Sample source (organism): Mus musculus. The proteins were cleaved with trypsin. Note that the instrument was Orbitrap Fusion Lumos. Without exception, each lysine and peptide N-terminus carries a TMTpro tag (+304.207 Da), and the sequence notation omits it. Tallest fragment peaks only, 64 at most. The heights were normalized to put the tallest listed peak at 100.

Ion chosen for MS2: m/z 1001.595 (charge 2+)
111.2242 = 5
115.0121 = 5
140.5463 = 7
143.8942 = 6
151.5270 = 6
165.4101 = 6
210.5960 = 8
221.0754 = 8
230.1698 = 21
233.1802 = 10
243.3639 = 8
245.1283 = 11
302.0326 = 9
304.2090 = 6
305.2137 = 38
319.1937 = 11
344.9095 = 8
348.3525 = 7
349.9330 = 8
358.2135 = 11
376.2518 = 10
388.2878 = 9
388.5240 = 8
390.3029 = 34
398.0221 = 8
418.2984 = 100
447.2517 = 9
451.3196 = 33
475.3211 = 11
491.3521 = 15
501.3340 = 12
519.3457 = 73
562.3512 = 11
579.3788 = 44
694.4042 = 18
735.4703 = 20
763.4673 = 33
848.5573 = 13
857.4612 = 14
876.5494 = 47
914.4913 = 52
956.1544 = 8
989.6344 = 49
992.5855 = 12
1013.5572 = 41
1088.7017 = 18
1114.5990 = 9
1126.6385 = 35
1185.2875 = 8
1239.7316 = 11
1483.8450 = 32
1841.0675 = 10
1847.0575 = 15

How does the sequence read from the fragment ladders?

The precursor at m/z 1001.595, charge 2+, has a neutral mass of 2001.175 Da.

y-ion series, C-terminus onward, starting at 19.018 (water plus a proton):
y1 451.3196: +432.3018 = K(+304.21)
y2 579.3788: +128.0592 = Q
y3 694.4042: +115.0254 = D
y4 857.4612: +163.0570 = Y
y5 914.4913: +57.0301 = G
y6 1013.5572: +99.0659 = V
y7 1126.6385: +113.0813 = L/I
y8 1239.7316: +113.0931 = L/I
y10 1483.8450: +244.1134 = a gap that could be F + P, or L/I + M
Spacing between the final y ion and MH+: 518.34 = a gap that could be L/I + T, after taking off the terminal +304.21

b-ion series, N-terminus onward, starting at 1.007 (a proton):
b1 418.2984: +417.2911 = L/I with the terminal +304.21
b2 519.3457: +101.0473 = T
b4 763.4673: +244.1216 = a gap that could be F + P, or L/I + M
b5 876.5494: +113.0821 = L/I
b6 989.6344: +113.0850 = L/I
b7 1088.7017: +99.0673 = V

What the steps support is LT[244.1216]LLVGYDQK; they leave the rest open. I and L are not distinguished.

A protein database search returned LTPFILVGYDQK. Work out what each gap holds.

The gap of 244.1216 is PF, calculated 244.121.
The whole peptide comes to 2001.180 Da, against 2001.175 measured.

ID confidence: 99%
Fragment ions: {"y1+": 451.3196, "y2+": 579.3788, "y3+": 694.4042, "y4+": 857.4612, "y5+": 914.4913, "y6+": 1013.5572, "y7+": 1126.6385, "y8+": 1239.7316, "y10+": 1483.8450, "b1+": 418.2984, "b2+": 519.3457, "b4+": 763.4673, "b5+": 876.5494, "b6+": 989.6344, "b7+": 1088.7017, "y2-NH3+": 562.3512, "b2-H2O+": 501.3340, "a1+": 390.3029, "a2+": 491.3521, "a4+": 735.4703, "a5+": 848.5573, "precursor-H2O++": 992.5855, "int. PF": 245.1283, "int. PFI": 358.2135, "intact tag": 305.2137}